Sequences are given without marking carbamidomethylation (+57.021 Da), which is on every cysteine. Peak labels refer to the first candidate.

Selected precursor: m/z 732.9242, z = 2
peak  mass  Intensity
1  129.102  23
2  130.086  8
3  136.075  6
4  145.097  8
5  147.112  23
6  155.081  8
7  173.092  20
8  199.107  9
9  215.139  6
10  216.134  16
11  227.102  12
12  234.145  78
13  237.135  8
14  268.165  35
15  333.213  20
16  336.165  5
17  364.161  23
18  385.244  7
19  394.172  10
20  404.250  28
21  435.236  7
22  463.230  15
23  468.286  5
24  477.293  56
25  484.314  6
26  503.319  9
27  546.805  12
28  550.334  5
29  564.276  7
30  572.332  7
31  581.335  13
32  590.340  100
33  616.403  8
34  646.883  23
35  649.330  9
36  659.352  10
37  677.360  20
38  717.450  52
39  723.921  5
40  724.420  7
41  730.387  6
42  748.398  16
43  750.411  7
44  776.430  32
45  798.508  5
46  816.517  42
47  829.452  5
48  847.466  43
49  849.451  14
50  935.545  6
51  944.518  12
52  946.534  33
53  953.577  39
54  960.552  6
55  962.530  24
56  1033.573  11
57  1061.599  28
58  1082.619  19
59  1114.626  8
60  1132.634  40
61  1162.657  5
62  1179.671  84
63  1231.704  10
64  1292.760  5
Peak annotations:
y1 +K	147.112
y2 +S	234.145
y3 +V	333.213
y4 +A	404.250
y5 +V	503.319
y6 +L	616.403
y7 +T	717.450
y8 +V	816.517
y9 +H	953.577
y9(2+)	477.293
y10 +E	1082.619
y11 +P	1179.671
y11(2+)	590.340
y12 +L	1292.760
y12(2+)	646.883
b2 +AT	173.092
b6	649.330
b7 +V	748.398
b8 +T	849.451
b9 +L	962.530
b10 +V	1061.599
b11 +A	1132.634
b12 +V	1231.704
y1-H2O	129.102
y1-NH3	130.086
y2-H2O	216.134
y8-H2O	798.508
y9-H2O(2+)	468.286
y11-H2O(2+)	581.335
b2-H2O	155.081
b3-H2O	268.165
b7-H2O	730.387
b9-H2O	944.518
b11-H2O	1114.626
a2	145.097
precursor-H2O(2+)	723.921
internal-PE-CO	199.107
internal-TL	215.139
internal-PE	227.102
internal-HV	237.135
internal-PEH	364.161
internal-TLVA	385.244
internal-PEHV	463.230
internal-PEHVT	564.276
internal-PEHVTL	677.360
precursor-H2O(2+) isotope	724.420
Proposed peptides:
- ATLPEHVTLVAVSK (99%)
Modifications: none
Elemental formula: C66H113N17O20
Precursor error: -0.6 ppm
Backbone bonds with an ion: 12 of 13
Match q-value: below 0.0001
Protein match: Pyridoxal phosphate homeostasis protein (Fjoh_3449, A5FEA8)
Position in protein: 12-25
Organism: Flavobacterium johnsoniae
Neutral mass: 1463.834 Da

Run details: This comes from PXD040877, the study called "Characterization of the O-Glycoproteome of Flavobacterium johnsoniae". The sample under study is from Flavobacterium johnsoniae UW101. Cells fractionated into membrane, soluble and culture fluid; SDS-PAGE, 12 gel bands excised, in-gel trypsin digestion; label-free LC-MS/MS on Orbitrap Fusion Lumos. Recorded for this sample: strain: UW101; extract: SDS-PAGE gel bands, trypsin digest. Cleaved with trypsin. The spectra were recorded on Orbitrap Fusion Lumos.